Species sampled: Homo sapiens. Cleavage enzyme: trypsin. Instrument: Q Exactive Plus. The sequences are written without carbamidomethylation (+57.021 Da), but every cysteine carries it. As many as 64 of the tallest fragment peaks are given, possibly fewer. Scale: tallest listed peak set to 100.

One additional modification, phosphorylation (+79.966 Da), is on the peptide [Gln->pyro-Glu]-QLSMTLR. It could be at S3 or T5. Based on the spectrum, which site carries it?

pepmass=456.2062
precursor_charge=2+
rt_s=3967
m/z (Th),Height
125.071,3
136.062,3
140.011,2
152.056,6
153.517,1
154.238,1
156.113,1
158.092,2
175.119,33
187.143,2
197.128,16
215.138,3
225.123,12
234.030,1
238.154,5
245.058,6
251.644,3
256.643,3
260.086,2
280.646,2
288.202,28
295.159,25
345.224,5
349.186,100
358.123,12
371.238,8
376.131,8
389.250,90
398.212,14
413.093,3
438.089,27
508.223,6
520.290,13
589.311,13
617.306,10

Modified at S3: [Gln->pyro-Glu]-QLS[Phospho]MTLR. What is seen for y3 at 389.250 and y4 at 520.290 fits S3 and does not fit T5.

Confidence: 0.99
Ions assigned: {"y1": 175.119, "y2": 288.202, "y3": 389.250, "y4": 520.290, "b2": 225.123, "y1-NH3": 158.092, "y3-H2O": 371.238, "y4-H2O^2+": 251.644, "y5-H3PO4": 589.311, "y5-H3PO4^2+": 295.159, "a2": 197.128, "int. TL-CO": 187.143, "int. TL": 215.138}